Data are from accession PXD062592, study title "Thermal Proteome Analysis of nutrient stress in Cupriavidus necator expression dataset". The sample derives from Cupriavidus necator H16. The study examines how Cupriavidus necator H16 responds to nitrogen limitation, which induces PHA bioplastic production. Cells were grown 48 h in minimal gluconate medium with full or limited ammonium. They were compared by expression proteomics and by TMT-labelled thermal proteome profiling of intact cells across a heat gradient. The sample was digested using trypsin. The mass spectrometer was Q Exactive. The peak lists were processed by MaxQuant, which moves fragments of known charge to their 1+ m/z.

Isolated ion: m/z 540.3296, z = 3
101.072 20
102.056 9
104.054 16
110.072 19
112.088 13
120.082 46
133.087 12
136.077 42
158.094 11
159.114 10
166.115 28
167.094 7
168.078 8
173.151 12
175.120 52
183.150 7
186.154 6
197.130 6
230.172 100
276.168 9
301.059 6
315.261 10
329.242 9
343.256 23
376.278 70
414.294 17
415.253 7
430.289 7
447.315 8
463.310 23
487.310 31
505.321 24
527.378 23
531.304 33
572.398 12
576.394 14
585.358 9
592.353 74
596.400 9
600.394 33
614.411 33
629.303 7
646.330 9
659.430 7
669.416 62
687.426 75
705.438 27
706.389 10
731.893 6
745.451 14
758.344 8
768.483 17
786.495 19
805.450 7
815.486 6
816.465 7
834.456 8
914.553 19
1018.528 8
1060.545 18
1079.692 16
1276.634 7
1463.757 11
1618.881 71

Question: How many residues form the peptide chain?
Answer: The peptide is 11 residues long.

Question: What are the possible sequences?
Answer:
  (+229.16)-LSGLSVQISQ(+0.98)K(+229.16) (almost certain)

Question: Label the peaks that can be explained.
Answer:
Q immonium: 101.072
tag ion: 230.172
a(1): 315.261
b(1): 343.256
y(1): 376.278
b(2): 430.289
b(3): 487.310
y(2): 505.321
a(4): 572.398
y(3): 592.353
b(4): 600.394
a(5): 659.430
b(5)-H2O: 669.416
b(5): 687.426
y(4): 705.438
b(6)-H2O: 768.483
b(6): 786.495
y(5)-H2O: 815.486
y(5)-NH3: 816.465
b(7): 914.553

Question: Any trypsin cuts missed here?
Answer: None present.

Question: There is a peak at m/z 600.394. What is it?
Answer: The ion b(4) gives the peak at m/z 600.394; it corresponds to the first 4 residues (LSGL), charge 1+.

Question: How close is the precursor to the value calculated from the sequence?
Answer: The calculated m/z is 540.3308, so the error is -2.3 ppm.